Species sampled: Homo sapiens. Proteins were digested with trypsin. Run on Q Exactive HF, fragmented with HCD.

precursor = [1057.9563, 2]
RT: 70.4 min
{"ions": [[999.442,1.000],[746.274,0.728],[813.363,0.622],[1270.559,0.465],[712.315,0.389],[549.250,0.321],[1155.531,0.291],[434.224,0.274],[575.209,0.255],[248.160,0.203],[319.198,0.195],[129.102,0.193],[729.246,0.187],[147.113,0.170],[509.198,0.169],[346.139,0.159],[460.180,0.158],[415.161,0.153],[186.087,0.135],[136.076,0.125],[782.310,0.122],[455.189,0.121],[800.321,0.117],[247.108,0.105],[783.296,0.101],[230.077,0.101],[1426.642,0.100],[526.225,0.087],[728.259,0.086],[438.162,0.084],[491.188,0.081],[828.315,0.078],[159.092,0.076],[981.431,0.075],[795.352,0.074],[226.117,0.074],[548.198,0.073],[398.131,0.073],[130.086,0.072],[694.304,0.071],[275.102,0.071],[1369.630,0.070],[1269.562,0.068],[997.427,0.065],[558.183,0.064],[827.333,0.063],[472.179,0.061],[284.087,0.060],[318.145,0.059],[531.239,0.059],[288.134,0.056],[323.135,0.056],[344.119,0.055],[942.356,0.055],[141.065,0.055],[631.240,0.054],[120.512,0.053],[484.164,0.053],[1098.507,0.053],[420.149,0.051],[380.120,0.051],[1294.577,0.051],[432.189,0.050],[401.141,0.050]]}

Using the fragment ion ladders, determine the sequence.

For the precursor at m/z 1057.9563 in charge state 2+, the neutral mass is 2113.898 Da.

y ions, from the C-terminus, starting at water plus a proton (19.018):
y1 147.113: +128.095 = K
y2 248.160: +101.047 = T
y3 319.198: +71.038 = A
y4 434.224: +115.026 = D
y5 549.250: +115.026 = D
y6 712.315: +163.065 = Y
y7 813.363: +101.048 = T
y8 999.442: +186.079 = W
y9 1098.507: +99.065 = V
y10 1155.531: +57.024 = G
y11 1270.559: +115.028 = D
y12 1369.630: +99.071 = V
y13 1426.642: +57.012 = G
From: last y ion; to: whole peptide (MH+); difference: 688.26 = an unread stretch

b series from the N-terminal end, starting value H+ (1.007):
b? 275.102: +274.095 = an unread stretch
b? 346.139: +71.037 = A
b? 460.180: +114.041 = N
b? 575.209: +115.029 = D
b? 746.274: +171.065 = a gap, perhaps G + N

Joining the ladders at b 575.209 and y 1426.642: 114.06 = N

Partial sequence: (274.095 Da)ANDNGVDGVWTYDDATK.

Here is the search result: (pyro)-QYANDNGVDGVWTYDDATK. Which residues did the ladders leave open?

- (pyro)-QY: calculated 274.095, observed 274.095
Its calculated mass is 2113.886 Da, and the precursor gives 2113.898.

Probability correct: 99%
Peak labels: [(129.102, "y1-H2O"), (130.086, "y1-NH3"), (136.076, "imm Y"), (147.113, "y1"), (159.092, "imm W"), (186.087, "AN internal"), (230.077, "ND internal"), (247.108, "a2"), (248.160, "y2"), (275.102, "b2"), (288.134, "WT internal"), (318.145, "a3"), (319.198, "y3"), (344.119, "NDN internal"), (346.139, "b3"), (401.141, "NDNG internal"), (432.189, "a4"), (434.224, "y4"), (460.180, "b4"), (531.239, "y5-H2O"), (549.250, "y5"), (558.183, "b5-NH3"), (575.209, "b5"), (694.304, "y6-H2O"), (712.315, "y6"), (728.259, "b7-H2O"), (729.246, "b7-NH3"), (746.274, "b7"), (795.352, "y7-H2O"), (813.363, "y7"), (827.333, "b8-H2O"), (828.315, "b8-NH3"), (942.356, "b9-H2O"), (981.431, "y8-H2O"), (999.442, "y8"), (1098.507, "y9"), (1155.531, "y10"), (1270.559, "y11"), (1369.630, "y12"), (1426.642, "y13")]